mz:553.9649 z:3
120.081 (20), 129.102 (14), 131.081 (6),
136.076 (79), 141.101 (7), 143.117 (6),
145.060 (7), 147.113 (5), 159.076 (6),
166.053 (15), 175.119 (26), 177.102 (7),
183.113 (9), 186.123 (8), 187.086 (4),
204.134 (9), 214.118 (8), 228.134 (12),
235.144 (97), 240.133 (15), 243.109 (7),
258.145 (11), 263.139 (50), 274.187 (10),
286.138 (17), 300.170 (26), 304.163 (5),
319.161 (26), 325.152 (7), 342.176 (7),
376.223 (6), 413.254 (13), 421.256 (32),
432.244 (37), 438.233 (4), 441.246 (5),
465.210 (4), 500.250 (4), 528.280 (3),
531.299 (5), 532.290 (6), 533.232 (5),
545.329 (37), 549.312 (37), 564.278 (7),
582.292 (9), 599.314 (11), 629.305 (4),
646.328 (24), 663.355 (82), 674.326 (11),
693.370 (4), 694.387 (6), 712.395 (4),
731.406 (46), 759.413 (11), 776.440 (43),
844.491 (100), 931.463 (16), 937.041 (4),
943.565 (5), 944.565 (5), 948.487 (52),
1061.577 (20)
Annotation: y1 = 175.119 | y2 = 274.187 | y3 = 421.256 | y4 = 549.312 | y5 = 663.355 | y6 = 776.440 | y7 = 948.487 | y8 = 1061.577 | b2 = 159.076 | b3 = 258.145 | b5 = 500.250 | b6 = 599.314 | b7 = 712.395 | y4-NH3 = 532.290 | y5-NH3 = 646.328 | y6-NH3 = 759.413 | y7-NH3 = 931.463 | y11-NH3^2 = 693.370 | b3-H2O = 240.133 | b6-NH3 = 582.292 | b7-H2O = 694.387 | a2 = 131.081 | internal-VQN = 342.176 | internal-VQNV = 441.246 | imm. F = 120.081
ID: GTVQNVLD[Carbamidomethyl]LNQFVR
Match probability: 0.90
Modifications: carbamidomethylation on D8
Chemical formula: C72H118N22O23
Theoretical neutral mass: 1658.8740 Da
Error: -0.7 ppm
Cleavages seen: 11 of 13
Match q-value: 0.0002
Residues the ladder does not order: G1-T2, Q4-N5

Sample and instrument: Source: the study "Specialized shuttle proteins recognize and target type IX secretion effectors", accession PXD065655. The sample material stems from Flavobacterium johnsoniae. Conditions of this sample: strain: CJ1827 (streptomycin-resistant derivative of ATCC 17061); material: cell lysate; medium: Casitone Yeast Extract (CYE); extract: anti-GFP co-immunoprecipitation after DSSO cross-linking. Digestion: trypsin. The mass spectrometer used for acquisition was Q Exactive Plus. The peak lists were processed by MaxQuant, which moves fragments of known charge to their 1+ m/z.